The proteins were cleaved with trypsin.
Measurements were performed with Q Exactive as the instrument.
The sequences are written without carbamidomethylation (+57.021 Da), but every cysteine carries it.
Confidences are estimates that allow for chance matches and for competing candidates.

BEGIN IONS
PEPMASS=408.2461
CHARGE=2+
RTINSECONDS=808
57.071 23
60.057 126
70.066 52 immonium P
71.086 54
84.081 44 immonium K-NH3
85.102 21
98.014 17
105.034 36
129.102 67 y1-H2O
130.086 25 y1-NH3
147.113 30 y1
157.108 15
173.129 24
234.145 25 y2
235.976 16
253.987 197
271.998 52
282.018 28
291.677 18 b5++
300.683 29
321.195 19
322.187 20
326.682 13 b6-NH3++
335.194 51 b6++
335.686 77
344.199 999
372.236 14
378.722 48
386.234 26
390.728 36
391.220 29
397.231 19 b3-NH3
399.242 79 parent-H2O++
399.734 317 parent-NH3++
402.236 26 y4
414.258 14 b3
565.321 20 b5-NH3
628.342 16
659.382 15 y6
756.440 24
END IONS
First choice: RTRPASK [high]
Mods: none
Formula: C33H62N14O10
Theoretical neutral mass: 814.4773 Da
Cleavages seen: 4 of 6
Observed mass: 814.478 Da